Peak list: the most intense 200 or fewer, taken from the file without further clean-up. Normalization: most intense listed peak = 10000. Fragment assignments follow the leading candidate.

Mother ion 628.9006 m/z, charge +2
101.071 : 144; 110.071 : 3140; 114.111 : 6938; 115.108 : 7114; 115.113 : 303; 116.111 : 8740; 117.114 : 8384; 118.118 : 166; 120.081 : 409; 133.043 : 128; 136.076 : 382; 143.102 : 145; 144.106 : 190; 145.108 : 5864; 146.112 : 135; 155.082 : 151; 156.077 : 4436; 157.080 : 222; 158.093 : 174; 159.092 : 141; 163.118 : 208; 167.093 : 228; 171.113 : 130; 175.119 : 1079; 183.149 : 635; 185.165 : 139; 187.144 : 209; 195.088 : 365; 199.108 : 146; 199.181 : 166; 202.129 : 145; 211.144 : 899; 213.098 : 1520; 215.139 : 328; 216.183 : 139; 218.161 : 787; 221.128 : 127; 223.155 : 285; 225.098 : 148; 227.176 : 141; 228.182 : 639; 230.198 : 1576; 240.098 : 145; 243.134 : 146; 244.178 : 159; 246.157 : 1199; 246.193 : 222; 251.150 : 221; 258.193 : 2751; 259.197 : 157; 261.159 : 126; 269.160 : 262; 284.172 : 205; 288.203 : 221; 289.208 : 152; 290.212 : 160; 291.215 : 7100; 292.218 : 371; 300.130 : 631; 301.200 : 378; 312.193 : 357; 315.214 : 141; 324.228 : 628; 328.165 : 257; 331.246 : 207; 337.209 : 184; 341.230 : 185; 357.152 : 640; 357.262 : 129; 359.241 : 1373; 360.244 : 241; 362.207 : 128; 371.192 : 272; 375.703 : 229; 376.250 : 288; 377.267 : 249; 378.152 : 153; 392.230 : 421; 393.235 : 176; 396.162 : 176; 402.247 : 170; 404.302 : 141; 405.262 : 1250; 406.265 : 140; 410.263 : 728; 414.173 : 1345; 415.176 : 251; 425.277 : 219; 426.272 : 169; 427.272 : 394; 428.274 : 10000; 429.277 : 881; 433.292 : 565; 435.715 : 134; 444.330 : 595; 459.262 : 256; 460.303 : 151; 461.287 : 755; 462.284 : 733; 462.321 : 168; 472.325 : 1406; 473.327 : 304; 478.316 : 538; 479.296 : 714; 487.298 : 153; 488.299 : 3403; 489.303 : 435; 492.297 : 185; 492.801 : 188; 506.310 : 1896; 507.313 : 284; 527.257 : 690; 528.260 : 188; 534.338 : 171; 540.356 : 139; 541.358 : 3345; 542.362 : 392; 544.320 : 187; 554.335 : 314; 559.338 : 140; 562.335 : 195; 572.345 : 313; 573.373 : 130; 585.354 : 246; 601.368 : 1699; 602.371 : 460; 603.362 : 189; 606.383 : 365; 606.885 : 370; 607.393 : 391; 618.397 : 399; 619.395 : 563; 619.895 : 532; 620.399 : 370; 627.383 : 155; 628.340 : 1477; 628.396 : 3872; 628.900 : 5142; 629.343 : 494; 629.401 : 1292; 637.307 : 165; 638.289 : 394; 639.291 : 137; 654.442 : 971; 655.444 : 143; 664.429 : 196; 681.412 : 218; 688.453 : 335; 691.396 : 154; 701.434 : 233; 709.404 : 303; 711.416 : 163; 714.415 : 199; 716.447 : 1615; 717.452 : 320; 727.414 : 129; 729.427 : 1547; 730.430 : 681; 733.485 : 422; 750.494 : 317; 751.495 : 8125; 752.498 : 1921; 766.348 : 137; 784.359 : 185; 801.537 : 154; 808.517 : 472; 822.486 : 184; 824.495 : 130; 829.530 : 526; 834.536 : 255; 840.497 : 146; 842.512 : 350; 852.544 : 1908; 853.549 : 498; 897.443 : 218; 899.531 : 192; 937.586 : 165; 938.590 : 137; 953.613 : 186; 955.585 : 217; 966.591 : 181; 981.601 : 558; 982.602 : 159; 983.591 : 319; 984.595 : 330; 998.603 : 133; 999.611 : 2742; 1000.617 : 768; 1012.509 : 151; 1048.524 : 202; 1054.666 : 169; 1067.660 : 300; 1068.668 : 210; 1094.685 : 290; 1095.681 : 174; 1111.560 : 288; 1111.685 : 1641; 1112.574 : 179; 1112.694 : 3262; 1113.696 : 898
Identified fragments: 428.274 y2, 116.111 tag reporter, 117.114 tag reporter, 751.495 y5, 115.108 tag reporter, 291.215 y1, 114.111 tag reporter, 145.108 cleaved tag, 628.900 parent 2+, 488.299 b3-H2O, 541.358 y3, 110.071 imm(H), 258.193 b1, 999.611 y7, 752.498 y5 isotope, 852.544 y6, 506.310 b3, 716.447 b5, 230.198 a1, 629.401 parent 2+ isotope, 405.262 b2, 654.442 y4, 211.144 int PL, 429.277 y2 isotope, 1000.617 y7 isotope, 461.287 int PLLH, 410.263 y2-H2O, 183.149 int PL-CO, 324.228 int PLL, 981.601 y7-H2O, 478.316 a3, 829.530 b6, 853.549 y6 isotope, 489.303 b3-H2O isotope, 120.081 imm(F), 542.362 y3 isotope, 292.218 y1 isotope, 312.193 int TPL, 688.453 a5, 717.452 b5 isotope, 115.113 tag reporter, 376.250 y5 2+, 223.155 int LH-CO, 507.313 b3 isotope, 459.262 int FTPL, 834.536 y6-H2O, 377.267 a2, 585.354 b4-H2O, 251.150 int LH, 425.277 int TPLL, 603.362 b4, 966.591 b7, 118.118 tag reporter isotope, 199.181 int LL-CO, 982.602 y7-H2O isotope, 259.197 b1 isotope, 801.537 a6, 199.108 int TP, 655.444 y4 isotope, 227.176 int LL, 406.265 b2 isotope, 938.590 a7, 146.112 cleaved tag isotope, 171.113 int TP-CO
Likeliest peptide: [+144.1021]-IFTPLLHK[+144.1021]
P(correct): 0.99
PTMs: an iTRAQ 4-plex tag on the N-terminus and an iTRAQ 4-plex tag on K8 | Molecular formula: C56[13C]6H101N13[15N]2O12 | Theoretical neutral mass: 1255.7896 Da | Backbone bonds with an ion: 7 of 7 | Measured neutral mass: 1255.787 Da

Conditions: The sample analysed here came from Mus musculus. The sample: material: sperm; itraq mix: Cmtm4 knockout and wild type. The digest was prepared with trypsin. Instrument for these spectra: Q Exactive.